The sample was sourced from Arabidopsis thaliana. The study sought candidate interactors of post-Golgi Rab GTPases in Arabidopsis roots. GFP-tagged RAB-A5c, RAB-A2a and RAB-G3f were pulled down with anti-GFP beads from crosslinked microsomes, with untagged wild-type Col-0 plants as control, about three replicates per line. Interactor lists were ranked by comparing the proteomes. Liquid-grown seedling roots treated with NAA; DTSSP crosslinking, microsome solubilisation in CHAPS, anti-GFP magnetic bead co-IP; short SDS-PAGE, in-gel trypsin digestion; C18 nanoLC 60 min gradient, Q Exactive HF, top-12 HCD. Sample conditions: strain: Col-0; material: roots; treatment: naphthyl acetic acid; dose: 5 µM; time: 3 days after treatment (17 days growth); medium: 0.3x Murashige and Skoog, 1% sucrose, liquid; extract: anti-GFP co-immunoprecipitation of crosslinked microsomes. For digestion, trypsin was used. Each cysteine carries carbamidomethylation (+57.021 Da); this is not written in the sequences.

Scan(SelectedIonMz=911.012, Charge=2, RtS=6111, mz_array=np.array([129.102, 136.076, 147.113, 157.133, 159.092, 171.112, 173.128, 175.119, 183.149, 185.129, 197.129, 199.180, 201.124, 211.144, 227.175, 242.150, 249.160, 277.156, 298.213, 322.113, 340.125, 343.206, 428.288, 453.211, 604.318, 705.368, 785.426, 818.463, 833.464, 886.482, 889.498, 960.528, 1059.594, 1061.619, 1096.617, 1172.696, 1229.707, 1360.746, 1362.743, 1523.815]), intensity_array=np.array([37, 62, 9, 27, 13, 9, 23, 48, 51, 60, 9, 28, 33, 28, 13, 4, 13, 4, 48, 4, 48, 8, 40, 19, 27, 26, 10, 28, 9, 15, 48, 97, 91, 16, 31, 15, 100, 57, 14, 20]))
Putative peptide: ALLYMGIVAALTGLMQR (confidence 99%)
Modified residues: none | Explained intensity: 67% | Bonds covered: 12 of 16 | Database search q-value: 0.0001 | Observed mass: 1820.009 Da | Residues whose order the peaks leave open: A1-L2, G13-Q16
Marked peaks: 136.076 -> imm. Y, 157.133 -> a(2), 171.112 -> int(GI), 175.119 -> y(1), 185.129 -> b(2), 199.180 -> int(LL-CO), 227.175 -> int(LL), 242.150 -> int(VAA), 249.160 -> int(LY-CO), 277.156 -> int(LY), 298.213 -> b(3), 604.318 -> y(5), 705.368 -> y(6), 818.463 -> y(7), 889.498 -> y(8), 960.528 -> y(9), 1059.594 -> y(10), 1172.696 -> y(11), 1229.707 -> y(12), 1360.746 -> y(13), 1523.815 -> y(14)
Probable second peptide in the scan: DSHIPVLAPLPIGFAVFMVHLATIPITGTGINPAR/4 at m/z 909.76, with 340.125 -> b(3), 453.211 -> b(4), 785.426 -> y(8), 886.482 -> y(9), 1096.617 -> y(11)